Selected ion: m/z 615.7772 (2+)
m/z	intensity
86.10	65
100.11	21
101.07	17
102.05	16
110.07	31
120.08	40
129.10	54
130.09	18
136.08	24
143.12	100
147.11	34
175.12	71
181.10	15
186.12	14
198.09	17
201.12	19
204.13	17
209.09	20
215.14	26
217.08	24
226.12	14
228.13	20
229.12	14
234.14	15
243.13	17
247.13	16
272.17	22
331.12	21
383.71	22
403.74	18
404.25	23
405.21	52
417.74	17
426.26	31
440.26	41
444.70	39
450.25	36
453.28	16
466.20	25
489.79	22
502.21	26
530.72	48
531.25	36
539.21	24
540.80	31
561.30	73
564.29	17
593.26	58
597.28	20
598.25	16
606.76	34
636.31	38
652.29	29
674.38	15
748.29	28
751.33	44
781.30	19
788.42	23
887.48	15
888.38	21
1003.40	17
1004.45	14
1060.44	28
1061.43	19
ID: (cam)-LGDHDADFQR
Conf.: 85%
PTMs: carbamidomethylation on the N-terminus; Intensity explained: 38%; Backbone bonds with an ion: 7 of 9
Peak labels: L/I immonium = 86.10, Q immonium = 101.07, H immonium = 110.07, F immonium = 120.08, a1 = 143.12, y1 = 175.12, b2 = 228.13, y7^2 = 444.70, y3 = 450.25, y8^2 = 502.21, y9^2 = 530.72, p-H2O^2 = 606.76, y5 = 636.31, y6 = 751.33, b7 = 781.30, y7 = 888.38, y8 = 1003.40, y9 = 1060.44

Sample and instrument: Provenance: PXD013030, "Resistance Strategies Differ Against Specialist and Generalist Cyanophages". Sample conditions: organism: Synechococcus; treatment: cyanophage infection. Cleaved with trypsin. Fragment spectra were generated by HCD and measured on Q Exactive.